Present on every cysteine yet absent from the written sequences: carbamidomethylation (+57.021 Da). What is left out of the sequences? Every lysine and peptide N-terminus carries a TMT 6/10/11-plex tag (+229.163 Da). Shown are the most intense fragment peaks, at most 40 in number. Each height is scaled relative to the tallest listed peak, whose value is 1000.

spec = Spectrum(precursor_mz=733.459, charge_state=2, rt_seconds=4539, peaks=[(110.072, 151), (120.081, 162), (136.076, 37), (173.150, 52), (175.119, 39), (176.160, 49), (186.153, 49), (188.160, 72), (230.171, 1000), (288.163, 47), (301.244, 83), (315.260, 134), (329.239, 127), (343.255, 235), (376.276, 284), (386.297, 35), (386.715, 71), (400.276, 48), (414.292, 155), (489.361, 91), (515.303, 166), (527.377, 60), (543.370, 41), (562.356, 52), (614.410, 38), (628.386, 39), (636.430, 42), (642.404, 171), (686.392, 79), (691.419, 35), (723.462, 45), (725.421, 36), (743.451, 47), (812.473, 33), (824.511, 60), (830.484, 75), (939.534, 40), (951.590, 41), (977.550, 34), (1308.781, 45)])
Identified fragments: {"376.276": "y1+", "489.361": "y2+", "636.430": "y3+", "723.462": "y4+", "824.511": "y5+", "939.534": "y6+", "343.255": "b1+", "414.292": "b2+", "527.377": "b3+", "642.404": "b4+", "743.451": "b5+", "830.484": "b6+", "977.550": "b7+", "812.473": "b6-H2O+", "315.260": "a1+", "386.297": "a2+", "614.410": "a4+", "120.081": "imm(F)", "230.171": "tag ion"}
Plausible peptides: {"LALDTSFLK": "99%"}
Modified residues: only the fixed ones
Elemental formula: C63[13C]8H118N12[15N]2O18
Bonds covered: 8 of 8
Protein: Leiomodin-3 (Lmod3, E9QA62)
Protein's organism: Mus musculus
Order not fixed by the main ion series: none

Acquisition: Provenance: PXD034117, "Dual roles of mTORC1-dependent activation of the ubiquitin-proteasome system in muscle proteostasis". The sample comes from Mus musculus. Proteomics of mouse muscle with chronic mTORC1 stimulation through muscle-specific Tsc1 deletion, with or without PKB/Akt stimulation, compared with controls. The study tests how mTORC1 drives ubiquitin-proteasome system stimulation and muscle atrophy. Sample details: material: skeletal muscle. enzyme=trypsin. Instrument for these spectra: Q Exactive HF.